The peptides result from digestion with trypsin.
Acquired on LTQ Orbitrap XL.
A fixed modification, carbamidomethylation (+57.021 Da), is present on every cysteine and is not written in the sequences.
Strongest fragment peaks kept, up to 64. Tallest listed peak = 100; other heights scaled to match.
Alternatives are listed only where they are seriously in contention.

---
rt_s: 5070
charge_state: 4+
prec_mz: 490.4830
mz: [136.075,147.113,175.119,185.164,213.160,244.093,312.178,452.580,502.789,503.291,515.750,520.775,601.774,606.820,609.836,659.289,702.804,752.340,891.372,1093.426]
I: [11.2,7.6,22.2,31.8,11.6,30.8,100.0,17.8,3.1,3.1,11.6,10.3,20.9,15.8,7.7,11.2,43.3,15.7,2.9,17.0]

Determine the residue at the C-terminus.
Arginine [R].

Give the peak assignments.
y1 175.119
y2 312.178
y7++ 515.750
y9++ 601.774
y10++ 659.289
y11++ 702.804
y12++ 752.340
b2 213.160
a2 185.164
int DQ 244.093
Imm-Y 136.075

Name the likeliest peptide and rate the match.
{"VLDQVSDGDFYRHDHR": "99%"}

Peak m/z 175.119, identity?
Ion y1 is the peak at m/z 175.119: the last residue (R), charge 1+.

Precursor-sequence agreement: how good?
By calculation the m/z is 490.4830, which means an error of -0.1 ppm.

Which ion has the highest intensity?
m/z 312.178: y2, the last 2 residues (HR), charge 1+.